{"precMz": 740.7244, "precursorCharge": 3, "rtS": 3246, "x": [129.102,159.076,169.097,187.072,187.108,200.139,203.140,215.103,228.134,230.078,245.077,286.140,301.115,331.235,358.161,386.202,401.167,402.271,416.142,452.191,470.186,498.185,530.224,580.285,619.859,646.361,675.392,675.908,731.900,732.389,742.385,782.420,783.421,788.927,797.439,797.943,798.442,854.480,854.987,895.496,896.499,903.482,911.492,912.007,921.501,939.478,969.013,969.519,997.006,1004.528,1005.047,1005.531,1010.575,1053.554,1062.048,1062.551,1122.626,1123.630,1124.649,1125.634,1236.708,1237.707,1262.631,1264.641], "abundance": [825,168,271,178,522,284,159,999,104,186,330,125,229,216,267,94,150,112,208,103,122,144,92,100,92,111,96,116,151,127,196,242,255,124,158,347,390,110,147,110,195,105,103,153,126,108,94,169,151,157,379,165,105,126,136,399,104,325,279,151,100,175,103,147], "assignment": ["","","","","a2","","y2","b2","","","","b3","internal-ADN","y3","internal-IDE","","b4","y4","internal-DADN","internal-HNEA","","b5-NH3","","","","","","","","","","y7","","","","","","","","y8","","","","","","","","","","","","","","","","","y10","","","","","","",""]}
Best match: VDADNIDELINLLHNEAKAI
Estimated confidence: fairly confident
Elemental formula: C96H158N26O34
Share of listed intensity explained: 29%
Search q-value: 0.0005
From protein: Electron transfer flavoprotein subunit beta (Celly_1955, F0RD76)
Position in protein: 229-248
Taxon: Cellulophaga lytica
Observed mass: 2219.151 Da

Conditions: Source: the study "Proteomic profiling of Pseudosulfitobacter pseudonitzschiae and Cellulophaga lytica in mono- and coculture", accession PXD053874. Organisms in this study: Cellulophaga lytica and Pseudosulfitobacter pseudonitzschiae. Conditions of this sample: material: cells from agar colonies; medium: RMAR agar (1.2% agar). Digestion: trypsin. Acquisition details: instrument Orbitrap Exploris 480, fragmentation HCD.